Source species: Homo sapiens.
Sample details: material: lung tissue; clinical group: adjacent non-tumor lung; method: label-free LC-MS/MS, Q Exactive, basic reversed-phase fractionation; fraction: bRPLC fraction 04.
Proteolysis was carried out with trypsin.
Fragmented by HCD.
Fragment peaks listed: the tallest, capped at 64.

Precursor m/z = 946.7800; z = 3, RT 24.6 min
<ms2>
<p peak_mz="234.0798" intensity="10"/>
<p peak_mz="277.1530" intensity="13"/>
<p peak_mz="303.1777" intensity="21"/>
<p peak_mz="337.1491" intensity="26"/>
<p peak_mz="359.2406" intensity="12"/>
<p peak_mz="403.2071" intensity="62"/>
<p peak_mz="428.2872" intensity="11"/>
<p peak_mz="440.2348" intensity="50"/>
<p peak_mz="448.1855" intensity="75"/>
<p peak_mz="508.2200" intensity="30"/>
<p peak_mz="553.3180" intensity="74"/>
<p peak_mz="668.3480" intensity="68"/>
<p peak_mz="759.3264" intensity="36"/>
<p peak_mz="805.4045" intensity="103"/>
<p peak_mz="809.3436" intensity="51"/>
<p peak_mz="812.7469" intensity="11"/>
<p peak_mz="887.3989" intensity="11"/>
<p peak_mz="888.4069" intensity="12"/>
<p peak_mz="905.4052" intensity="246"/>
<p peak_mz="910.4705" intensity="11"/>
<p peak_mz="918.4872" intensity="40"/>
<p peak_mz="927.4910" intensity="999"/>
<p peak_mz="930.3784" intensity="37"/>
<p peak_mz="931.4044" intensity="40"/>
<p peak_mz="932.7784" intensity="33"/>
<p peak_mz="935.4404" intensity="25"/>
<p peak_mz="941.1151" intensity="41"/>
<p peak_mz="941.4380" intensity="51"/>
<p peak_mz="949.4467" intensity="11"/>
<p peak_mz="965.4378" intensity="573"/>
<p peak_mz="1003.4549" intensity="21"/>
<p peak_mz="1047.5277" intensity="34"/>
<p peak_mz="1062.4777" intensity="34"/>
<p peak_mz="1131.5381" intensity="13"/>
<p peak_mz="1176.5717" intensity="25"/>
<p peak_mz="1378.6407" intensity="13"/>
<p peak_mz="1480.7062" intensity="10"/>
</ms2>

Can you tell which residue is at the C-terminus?
The residue is arginine (R).

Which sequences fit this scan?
{"(+43.01)-EDDSIRPFKVETSDEEIHDLHQR": 0.99}

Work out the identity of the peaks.
303.1777,y2
403.2071,y6^2
440.2348,y3
553.3180,y4
668.3480,y5
759.3264,b6
805.4045,y6
812.7469,y20^3
887.3989,b15-H2O^2
918.4872,y7
941.1151,precursor-NH3^3
1003.4549,b8
1047.5277,y8
1131.5381,b9
1176.5717,y9
1378.6407,y11